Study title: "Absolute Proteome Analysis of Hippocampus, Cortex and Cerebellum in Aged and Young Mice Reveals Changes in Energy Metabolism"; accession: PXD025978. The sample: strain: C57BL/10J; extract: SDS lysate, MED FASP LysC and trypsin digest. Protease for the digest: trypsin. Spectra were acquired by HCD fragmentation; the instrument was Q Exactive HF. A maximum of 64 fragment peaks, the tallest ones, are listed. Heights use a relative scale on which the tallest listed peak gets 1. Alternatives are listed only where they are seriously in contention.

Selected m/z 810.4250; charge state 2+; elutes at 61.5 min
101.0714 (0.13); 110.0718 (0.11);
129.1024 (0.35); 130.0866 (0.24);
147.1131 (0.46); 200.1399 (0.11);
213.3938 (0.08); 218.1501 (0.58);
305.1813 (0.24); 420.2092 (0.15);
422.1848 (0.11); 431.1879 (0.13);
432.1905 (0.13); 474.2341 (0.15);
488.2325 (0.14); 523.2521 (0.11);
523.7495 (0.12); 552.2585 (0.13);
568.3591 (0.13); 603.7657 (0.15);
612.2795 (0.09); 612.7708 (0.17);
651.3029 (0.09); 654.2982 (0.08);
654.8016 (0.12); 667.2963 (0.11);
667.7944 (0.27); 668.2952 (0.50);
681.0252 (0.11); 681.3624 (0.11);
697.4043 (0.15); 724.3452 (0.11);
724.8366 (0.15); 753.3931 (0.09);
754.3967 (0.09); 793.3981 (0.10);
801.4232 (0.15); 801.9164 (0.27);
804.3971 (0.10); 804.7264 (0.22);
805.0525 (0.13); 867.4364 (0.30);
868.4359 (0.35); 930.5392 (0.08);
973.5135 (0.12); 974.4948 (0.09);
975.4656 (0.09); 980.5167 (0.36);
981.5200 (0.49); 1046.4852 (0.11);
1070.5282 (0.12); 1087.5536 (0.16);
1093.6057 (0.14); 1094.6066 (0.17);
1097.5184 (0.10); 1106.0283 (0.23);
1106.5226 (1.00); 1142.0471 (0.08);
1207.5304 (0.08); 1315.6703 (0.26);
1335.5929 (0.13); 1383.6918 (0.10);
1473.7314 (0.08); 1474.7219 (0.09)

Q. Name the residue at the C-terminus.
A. Lysine (K).

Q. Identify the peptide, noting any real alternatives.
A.
1. RQALVEFENIDSAK	99%

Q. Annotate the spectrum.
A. 147.1131 [y1]; 218.1501 [y2]; 305.1813 [y3]; 420.2092 [y4]; 568.3591 [b5]; 697.4043 [b6]; 973.5135 [b8]; 1087.5536 [b9]; 1315.6703 [b11]; 1473.7314 [b13]; 129.1024 [y1-H2O]; 130.0866 [y1-NH3]; 200.1399 [y2-H2O]; 1070.5282 [b9-NH3]; 801.4232 [p-H2O(2+)]; 801.9164 [p-NH3(2+)]; 101.0714 [Imm-Q]
Probable second peptide in the scan: MFDRHSSLAGCQIINYRTDAK (3+, m/z 809.40): 753.3931 [y6]; 867.4364 [y7]; 980.5167 [y8]; 1093.6057 [y9]